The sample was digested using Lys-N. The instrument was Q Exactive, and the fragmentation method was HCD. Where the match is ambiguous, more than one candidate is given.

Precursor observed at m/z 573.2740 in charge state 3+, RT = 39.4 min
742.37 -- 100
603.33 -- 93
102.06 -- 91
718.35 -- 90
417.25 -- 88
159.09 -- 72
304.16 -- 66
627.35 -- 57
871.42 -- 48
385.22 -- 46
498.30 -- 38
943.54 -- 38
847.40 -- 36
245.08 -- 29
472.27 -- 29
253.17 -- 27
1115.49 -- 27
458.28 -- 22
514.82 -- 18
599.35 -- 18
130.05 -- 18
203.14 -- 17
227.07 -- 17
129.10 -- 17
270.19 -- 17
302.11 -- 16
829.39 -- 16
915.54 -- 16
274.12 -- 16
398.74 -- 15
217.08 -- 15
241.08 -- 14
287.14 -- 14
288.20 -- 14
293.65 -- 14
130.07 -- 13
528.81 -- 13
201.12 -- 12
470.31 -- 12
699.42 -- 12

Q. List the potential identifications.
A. {"LRDIEDEEDWIRE": "99%"}

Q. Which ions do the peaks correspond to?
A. y2 304.16, y3 417.25, y4 603.33, y5 718.35, y6 847.40, b2 270.19, b3 385.22, b4 498.30, b5 627.35, b6 742.37, b7 871.42, b9 1115.49, y1-H2O 130.05, y2-NH3 287.14, y4-NH3++ 293.65, y6-H2O 829.39, b2-NH3 253.17, a4 470.31, a5 599.35, ED-CO internal 217.08, ED-H2O internal 227.07, ED internal 245.08, DW-CO internal 274.12, DW internal 302.11, imm(E) 102.06, imm(W) 159.09

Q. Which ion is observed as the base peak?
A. Assignment for m/z 742.37: b6, i.e. the first 6 residues (LRDIED), charge 1+.

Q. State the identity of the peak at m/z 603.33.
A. The ion y4 accounts for m/z 603.33: the last 4 residues (WIRE), charge 1+.

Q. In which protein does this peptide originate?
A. SH3 domain-containing protein (BOX15_Mlig018154g1, A0A267GU25), residues 786 to 798; the same sequence is also encoded elsewhere (other genes: 1).

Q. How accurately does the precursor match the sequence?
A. That is an error of +2.7 ppm, since the calculated m/z is 573.2724.